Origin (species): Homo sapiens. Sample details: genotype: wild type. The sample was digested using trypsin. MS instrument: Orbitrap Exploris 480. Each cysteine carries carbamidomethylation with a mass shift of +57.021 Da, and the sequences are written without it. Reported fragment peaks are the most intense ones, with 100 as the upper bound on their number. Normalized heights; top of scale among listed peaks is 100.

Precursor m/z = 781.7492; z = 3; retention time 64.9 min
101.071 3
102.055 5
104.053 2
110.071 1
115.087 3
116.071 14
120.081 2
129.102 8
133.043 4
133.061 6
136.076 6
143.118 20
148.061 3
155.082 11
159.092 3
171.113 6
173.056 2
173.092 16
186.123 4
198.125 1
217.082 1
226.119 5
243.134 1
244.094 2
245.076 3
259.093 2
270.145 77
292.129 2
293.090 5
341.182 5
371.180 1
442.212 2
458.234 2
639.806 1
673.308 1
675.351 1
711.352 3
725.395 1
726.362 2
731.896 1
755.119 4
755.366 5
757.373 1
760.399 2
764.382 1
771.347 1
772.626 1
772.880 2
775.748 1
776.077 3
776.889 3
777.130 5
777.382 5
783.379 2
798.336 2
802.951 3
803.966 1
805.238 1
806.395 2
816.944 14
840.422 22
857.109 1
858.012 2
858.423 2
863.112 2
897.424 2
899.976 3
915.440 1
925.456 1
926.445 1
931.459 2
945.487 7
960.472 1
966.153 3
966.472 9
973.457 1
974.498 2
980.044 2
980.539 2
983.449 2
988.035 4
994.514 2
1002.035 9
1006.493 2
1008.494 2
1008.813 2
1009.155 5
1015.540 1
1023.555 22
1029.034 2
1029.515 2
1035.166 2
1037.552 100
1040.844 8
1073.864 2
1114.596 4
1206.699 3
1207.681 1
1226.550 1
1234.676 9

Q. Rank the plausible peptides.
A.
1) DVSRPAVDPAANRLGLPCLAPGP (prob. 99%)

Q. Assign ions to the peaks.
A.
y1	116.071
immonium C(cam)	133.043
internal-AV-CO	143.118
y2-H2O	155.082
internal-AV	171.113
y2	173.092
internal-APG	226.119
y3	270.145
y4	341.182
internal-PCLA	442.212
b4	458.234
b13++	675.351
y7	711.352
b7	725.395
b14++	731.896
b15++	760.399
p-H2O+++	775.748
p-NH3+++	776.077
b16++	816.944
b8	840.422
b18++	945.487
b19++	1002.035
b20-NH3++	1029.034
b20++	1037.552
b22++	1114.596

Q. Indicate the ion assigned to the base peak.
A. You are looking at b20++ at m/z 1037.552, which corresponds to the first 20 residues (DVSRPAVDPAANRLGLPCLA), charge 2+.

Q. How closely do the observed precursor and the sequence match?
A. That is an error of +4.0 ppm, since the calculated m/z is 781.7461.